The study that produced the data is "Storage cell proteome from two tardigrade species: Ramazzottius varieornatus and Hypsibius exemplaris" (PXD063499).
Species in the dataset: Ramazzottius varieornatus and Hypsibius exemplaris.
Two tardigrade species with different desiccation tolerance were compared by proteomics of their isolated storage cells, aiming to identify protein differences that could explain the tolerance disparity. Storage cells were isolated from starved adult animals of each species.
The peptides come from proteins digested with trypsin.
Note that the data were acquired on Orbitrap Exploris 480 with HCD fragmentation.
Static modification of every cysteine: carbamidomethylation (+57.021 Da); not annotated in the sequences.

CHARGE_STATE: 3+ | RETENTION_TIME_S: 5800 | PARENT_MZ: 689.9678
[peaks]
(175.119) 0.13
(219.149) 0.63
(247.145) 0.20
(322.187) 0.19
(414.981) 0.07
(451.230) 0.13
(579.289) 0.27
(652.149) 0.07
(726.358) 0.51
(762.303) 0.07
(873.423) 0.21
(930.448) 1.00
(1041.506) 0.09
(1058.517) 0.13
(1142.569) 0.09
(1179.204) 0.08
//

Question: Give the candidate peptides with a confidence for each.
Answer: FVDNNDGM[Oxidation]TQGFFQEFR
Estimated probability: 99%
Not ruled out: nothing close

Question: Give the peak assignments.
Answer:
m/z 175.119: y1+
m/z 219.149: a2+
m/z 247.145: b2+
m/z 322.187: y2+
m/z 451.230: y3+
m/z 579.289: y4+
m/z 726.358: y5+
m/z 762.303: b7+
m/z 873.423: y6+
m/z 930.448: y7+
m/z 1058.517: y8+